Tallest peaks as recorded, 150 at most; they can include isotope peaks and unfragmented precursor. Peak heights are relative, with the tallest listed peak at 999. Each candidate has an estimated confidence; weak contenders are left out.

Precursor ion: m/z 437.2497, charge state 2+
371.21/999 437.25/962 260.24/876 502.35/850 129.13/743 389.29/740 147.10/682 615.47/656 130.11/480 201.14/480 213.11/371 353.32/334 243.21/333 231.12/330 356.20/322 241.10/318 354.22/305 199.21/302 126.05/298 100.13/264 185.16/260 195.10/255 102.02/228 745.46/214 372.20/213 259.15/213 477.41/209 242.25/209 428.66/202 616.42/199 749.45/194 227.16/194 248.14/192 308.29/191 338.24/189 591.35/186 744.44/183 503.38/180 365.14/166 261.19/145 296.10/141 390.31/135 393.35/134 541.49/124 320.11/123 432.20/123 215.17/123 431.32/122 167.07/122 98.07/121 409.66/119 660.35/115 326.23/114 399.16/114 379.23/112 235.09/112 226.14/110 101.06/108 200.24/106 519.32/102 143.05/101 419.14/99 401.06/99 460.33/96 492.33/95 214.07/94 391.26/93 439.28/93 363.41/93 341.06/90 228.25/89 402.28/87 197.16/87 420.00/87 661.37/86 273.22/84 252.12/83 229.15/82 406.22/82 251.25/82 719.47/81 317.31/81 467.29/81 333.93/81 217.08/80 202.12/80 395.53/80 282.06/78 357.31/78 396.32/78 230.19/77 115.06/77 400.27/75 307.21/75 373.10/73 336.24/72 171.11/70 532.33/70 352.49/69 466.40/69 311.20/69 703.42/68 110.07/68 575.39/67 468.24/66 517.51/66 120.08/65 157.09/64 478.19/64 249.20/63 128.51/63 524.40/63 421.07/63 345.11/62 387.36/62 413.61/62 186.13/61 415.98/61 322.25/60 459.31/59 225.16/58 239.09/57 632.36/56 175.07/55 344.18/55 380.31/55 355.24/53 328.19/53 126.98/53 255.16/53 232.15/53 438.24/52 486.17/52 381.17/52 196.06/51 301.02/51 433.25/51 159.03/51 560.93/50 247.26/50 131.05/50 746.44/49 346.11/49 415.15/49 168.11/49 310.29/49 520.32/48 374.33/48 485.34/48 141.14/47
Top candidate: EELIELK
Estimated confidence: 0.99
Theoretical neutral mass: 872.4855 Da
Mass error: -0.7 ppm
Bond coverage: 6 of 6
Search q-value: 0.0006
Precursor neutral mass: 872.485 Da
Order taken from the database: none
Annotated peaks: 147.10 (y1), 260.24 (y2), 389.29 (y3), 502.35 (y4), 615.47 (y5), 744.44 (y6), 259.15 (b2), 129.13 (y1-H2O), 241.10 (b2-H2O), 467.29 (b4-H2O), 102.02 (a1), 231.12 (a2), 344.18 (a3), 390.31 (y3 13C), 503.38 (y4 13C), 616.42 (y5 13C)

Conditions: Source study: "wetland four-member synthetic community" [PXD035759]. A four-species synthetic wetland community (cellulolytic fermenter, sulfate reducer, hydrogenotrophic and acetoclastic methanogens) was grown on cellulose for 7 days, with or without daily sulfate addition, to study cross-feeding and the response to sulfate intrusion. Conditions of this sample: organism: Ruminiclostridium cellulolyticum + Desulfovibrio vulgaris + Methanospirillum hungatei + Methanosaeta concilii; strain: H10 + Hildenborough + JF-1 + GP6; material: cells (quad-culture cell pellet); medium: modified VM medium with 10 g/L cellulose. Peptides were generated by digestion with trypsin. Spectra were recorded on LTQ Orbitrap Elite using HCD fragmentation. Fragment masses are of low resolution, good to about 0.5 m/z.